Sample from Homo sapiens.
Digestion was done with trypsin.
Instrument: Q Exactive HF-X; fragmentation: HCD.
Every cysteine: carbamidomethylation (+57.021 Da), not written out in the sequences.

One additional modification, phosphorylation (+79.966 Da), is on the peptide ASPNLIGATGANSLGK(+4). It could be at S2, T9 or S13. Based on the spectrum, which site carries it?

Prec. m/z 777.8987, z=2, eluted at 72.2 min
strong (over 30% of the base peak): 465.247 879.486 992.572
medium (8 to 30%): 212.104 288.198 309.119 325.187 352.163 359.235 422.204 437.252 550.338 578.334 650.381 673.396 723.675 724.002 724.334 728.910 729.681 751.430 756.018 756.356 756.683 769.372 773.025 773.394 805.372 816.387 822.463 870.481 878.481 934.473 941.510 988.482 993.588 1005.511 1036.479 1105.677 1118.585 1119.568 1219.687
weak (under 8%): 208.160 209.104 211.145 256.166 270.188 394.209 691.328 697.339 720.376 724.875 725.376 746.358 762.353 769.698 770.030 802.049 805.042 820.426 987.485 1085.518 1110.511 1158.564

For y8 at 751.430, y10 at 879.486 and y11 at 992.572, S2 gives a match and placement on T9 gives none. When tested against y8 at 751.430, y10 at 879.486 and y11 at 992.572, the placement at S2 holds and the placement at S13 does not. The peptide is AS(ph)PNLIGATGANSLGK(+4), with the modification on S2.

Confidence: 99%
Explained peaks:
- 879.486: y10
- 992.572: y11
- 465.247: b5-H3PO4
- 578.334: b6-H3PO4
- 751.430: y8
- 822.463: y9
- 728.910: prec-H3PO4^2
- 352.163: b4-H3PO4
- 650.381: y7
- 1219.687: y13
- 325.187: int(PNL)
- 208.160: y2